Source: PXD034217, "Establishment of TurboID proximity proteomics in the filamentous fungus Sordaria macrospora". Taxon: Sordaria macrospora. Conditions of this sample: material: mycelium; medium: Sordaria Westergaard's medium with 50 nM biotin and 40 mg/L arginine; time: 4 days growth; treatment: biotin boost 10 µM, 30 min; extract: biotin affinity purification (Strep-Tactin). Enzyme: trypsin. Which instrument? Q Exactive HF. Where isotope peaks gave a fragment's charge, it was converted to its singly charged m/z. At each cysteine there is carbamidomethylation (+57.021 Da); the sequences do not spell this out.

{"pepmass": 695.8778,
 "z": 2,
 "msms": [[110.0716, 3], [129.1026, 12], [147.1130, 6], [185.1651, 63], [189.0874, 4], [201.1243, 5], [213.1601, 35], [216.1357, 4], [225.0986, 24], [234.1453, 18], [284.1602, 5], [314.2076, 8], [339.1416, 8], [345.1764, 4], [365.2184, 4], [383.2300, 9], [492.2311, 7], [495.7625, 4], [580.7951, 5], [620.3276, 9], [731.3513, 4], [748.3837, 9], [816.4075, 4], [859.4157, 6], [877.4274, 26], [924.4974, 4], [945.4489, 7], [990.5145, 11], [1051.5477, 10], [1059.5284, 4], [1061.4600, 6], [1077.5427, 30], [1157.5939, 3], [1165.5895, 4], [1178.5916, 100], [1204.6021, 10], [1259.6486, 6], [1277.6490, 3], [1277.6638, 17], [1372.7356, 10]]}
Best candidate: IVTSIEQKEESK (99%)
Modified residues: none
Chemical formula: C59H103N15O23
Monoisotopic mass: 1389.7351 Da
Share of listed intensity explained: 79%
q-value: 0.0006
Organism: Sordaria macrospora
Precursor neutral mass: 1389.741 Da
Fragment assignments: {"y(1)": 147.11, "y(2)": 234.15, "y(4)": 492.23, "y(5)": 620.33, "y(6)": 748.38, "y(7)": 877.43, "y(8)": 990.51, "y(8)²⁺": 495.76, "y(9)": 1077.54, "y(10)": 1178.59, "y(11)": 1277.66, "b(2)": 213.16, "b(3)": 314.21, "y(1)-H2O": 129.10, "y(2)-H2O": 216.14, "y(3)-H2O": 345.18, "y(6)-NH3": 731.35, "y(7)-H2O": 859.42, "y(9)-H2O": 1059.53, "y(10)-H2O²⁺": 580.80, "y(11)-H2O": 1259.65, "b(4)-H2O": 383.23, "a(2)": 185.17, "internal TS": 189.09, "internal VT": 201.12}